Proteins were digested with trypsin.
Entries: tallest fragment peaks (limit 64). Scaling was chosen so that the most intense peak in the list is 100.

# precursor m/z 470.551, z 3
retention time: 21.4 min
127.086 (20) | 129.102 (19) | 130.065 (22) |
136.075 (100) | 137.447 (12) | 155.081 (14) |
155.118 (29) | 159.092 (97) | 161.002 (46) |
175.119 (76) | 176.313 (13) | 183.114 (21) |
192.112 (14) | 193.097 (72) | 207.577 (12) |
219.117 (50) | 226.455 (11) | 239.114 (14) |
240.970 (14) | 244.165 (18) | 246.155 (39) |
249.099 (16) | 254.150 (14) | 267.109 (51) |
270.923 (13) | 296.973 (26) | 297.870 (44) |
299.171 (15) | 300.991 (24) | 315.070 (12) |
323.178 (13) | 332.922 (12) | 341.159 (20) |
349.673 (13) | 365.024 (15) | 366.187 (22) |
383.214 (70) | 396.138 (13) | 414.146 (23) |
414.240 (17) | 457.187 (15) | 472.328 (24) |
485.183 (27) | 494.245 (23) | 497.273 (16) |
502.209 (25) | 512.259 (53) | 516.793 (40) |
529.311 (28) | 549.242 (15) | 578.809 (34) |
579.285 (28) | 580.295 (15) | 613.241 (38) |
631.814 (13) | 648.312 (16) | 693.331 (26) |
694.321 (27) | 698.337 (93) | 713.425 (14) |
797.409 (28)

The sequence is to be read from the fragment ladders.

Precursor record: m/z 470.551 | charge 3+ | neutral mass 1408.631 Da.

We read the y series from the C-terminus, starting from water plus a proton (19.018):
y1 175.119: +156.101 = R
y2 246.155: +71.036 = A
y3 383.214: +137.059 = H
y4 512.259: +129.045 = E
y5 698.337: +186.078 = W
y6 797.409: +99.072 = V
Last y ion to whole peptide (MH+): 612.23 = an unread stretch

b series | from N-terminus | start H+ (1.007):
b2 267.109: +266.102 = a gap, perhaps E + H
b3 414.146: +147.037 = M(+15.99)
b4 485.183: +71.037 = A
b5 613.241: +128.058 = Q

What the steps support is <266.102>M(+15.99)AQVWEHAR; they leave the rest open.

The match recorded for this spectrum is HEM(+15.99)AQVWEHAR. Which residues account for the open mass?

HE weighs 266.102, for the gap of 266.102.
Calculated mass 1408.631 Da; observed 1408.631 Da.

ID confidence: 0.99
Identified fragments:
y1 175.119
y2 246.155
y3 383.214
y3^2 192.112
y4 512.259
y5 698.337
y5^2 349.673
y6 797.409
b2 267.109
b3 414.146
b3^2 207.577
b4 485.183
b5 613.241
y3-NH3 366.187
y4-H2O 494.245
y5-NH3^2 341.159
b2-H2O 249.099
b3-H2O 396.138
b5-CH4SO 549.242
b6-CH4SO 648.312
a2 239.114
a4 457.187
AQV internal 299.171
immonium W 159.092